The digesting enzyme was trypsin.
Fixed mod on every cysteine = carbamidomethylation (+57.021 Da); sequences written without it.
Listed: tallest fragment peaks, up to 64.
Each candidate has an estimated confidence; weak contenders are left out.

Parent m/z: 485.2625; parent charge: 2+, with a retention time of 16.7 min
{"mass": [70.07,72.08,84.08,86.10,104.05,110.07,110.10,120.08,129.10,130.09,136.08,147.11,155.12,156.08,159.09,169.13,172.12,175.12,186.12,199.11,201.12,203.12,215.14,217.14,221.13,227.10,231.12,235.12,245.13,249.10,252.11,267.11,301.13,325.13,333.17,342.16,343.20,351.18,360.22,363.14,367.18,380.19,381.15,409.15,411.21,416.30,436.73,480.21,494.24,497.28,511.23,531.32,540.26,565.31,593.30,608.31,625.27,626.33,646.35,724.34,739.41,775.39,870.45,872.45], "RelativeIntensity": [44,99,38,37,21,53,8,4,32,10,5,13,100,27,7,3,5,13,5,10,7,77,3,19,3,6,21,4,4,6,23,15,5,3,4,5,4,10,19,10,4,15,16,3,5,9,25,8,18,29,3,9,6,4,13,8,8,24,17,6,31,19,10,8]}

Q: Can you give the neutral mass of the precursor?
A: (m/z − 1.00728) × 2 = 968.510 Da.

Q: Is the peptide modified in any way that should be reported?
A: No.

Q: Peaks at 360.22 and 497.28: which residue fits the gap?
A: A residue mass of 137.06, that of histidine (H), matches the observed gap of 137.06.

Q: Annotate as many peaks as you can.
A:
mz,ion
147.11,y1 +K
360.22,y3 +NV
497.28,y4 +H
626.33,y5 +E
739.41,y6 +I
870.45,y7 +M
231.12,b2 +VM
724.34,b6
129.10,y1-H2O
130.09,y1-NH3
343.20,y3-NH3
608.31,y5-H2O
203.12,a2
217.14,internal-MI-CO
245.13,internal-MI
249.10,internal-EH-H2O
252.11,internal-HN
267.11,internal-EH
351.18,internal-HNV
363.14,internal-EHN-H2O
380.19,internal-IEH
381.15,internal-EHN
494.24,internal-IEHN
511.23,internal-MIEH
72.08,V immonium
84.08,K-NH3 immonium
86.10,L/I immonium
104.05,M immonium
110.07,H immonium

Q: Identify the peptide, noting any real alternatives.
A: VMIEHNVK
Reliability: almost certain
Not ruled out: none
Looks chimeric with: VPEDDLKR [z=2] - y1 175.12, y3 416.30, y4 531.32, y5 646.35, y6 775.39, y7 872.45